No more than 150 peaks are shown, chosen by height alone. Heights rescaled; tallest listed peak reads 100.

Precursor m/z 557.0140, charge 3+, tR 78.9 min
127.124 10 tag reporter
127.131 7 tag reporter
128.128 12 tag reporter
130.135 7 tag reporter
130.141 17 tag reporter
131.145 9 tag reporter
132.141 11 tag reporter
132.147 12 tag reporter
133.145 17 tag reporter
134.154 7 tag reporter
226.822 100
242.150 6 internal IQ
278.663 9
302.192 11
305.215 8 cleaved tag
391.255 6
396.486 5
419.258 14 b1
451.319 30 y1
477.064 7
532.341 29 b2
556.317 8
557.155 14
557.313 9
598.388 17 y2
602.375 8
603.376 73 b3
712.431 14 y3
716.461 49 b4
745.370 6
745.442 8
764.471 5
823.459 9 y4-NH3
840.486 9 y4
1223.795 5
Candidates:
1. [+304.2071]-NIAIIQNFK[+304.2071] 99%
Chemical formula: C65[13C]14H131N15[15N]4O19; Share of listed intensity explained: 64%; Protein: YdhG-like domain-containing protein (ydeI, Q6MNN3); Residues: 51-59; Residues the ladder does not order: none

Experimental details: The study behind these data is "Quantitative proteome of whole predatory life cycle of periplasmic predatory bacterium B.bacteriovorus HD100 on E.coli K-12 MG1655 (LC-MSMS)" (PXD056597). The analysed material came from Bdellovibrio bacteriovorus HD100. The sample: strain: HD100 and K-12 MG1655; material: cell pellet; genotype: wild type; medium: Ca/HEPES buffer. Proteolysis was carried out with trypsin. Note that the instrument was Orbitrap Fusion Lumos.